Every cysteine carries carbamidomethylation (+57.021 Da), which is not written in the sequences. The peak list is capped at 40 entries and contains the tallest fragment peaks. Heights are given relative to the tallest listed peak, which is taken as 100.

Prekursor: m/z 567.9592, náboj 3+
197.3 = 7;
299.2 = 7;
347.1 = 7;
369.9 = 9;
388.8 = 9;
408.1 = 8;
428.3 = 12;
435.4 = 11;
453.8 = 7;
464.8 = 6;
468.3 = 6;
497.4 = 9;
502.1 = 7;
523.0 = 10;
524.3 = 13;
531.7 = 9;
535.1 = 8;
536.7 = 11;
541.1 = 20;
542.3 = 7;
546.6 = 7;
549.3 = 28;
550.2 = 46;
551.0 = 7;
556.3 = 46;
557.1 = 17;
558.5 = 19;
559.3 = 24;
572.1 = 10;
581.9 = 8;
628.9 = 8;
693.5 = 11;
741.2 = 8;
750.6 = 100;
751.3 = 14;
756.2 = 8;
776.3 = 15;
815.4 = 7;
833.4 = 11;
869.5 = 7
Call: ALNEIASGLGTDQDLGK
Posterior probability: 90%
Mods: none | Calculated mass: 1700.8581 Da | Explained intensity: 31% | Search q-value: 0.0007 | Precursor neutral mass: 1700.856 Da | Order not fixed by the main ion series: A1-E4, A6-S7, T11-K17
Assignments:
197.3 = 7 ?;
299.2 = 7 ?;
347.1 = 7 ?;
369.9 = 9 b8-18(2+);
388.8 = 9 y7(2+);
408.1 = 8 y8-18(2+);
428.3 = 12 b4;
435.4 = 11 b9(2+);
453.8 = 7 ?;
464.8 = 6 y9-18(2+);
468.3 = 6 ?;
497.4 = 9 ?;
502.1 = 7 y10(2+);
523.0 = 10 ?;
524.3 = 13 b5-17;
531.7 = 9 ?;
535.1 = 8 ?;
536.7 = 11 y11-18(2+);
541.1 = 20 b5;
542.3 = 7 ?;
546.6 = 7 ?;
549.3 = 28 ?;
550.2 = 46 ?;
551.0 = 7 ?;
556.3 = 46 ?;
557.1 = 17 ?;
558.5 = 19 ?;
559.3 = 24 ?;
572.1 = 10 b12(2+) or y12-18(2+);
581.9 = 8 ?;
628.9 = 8 y13-18(2+);
693.5 = 11 b14(2+) or y14-18(2+);
741.2 = 8 ?;
750.6 = 100 ?;
751.3 = 14 ?;
756.2 = 8 b8;
776.3 = 15 y7;
815.4 = 7 y8-18;
833.4 = 11 y8;
869.5 = 7 b9

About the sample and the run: The sample analysed here came from Ceratopteris richardii. Experimental condition: run type: fraction series; material: frond extract; extract: native extract, size exclusion chromatography. Protease used: trypsin. Instrument of acquisition: Orbitrap Fusion. Fragment masses are of low resolution, good to about 0.5 m/z.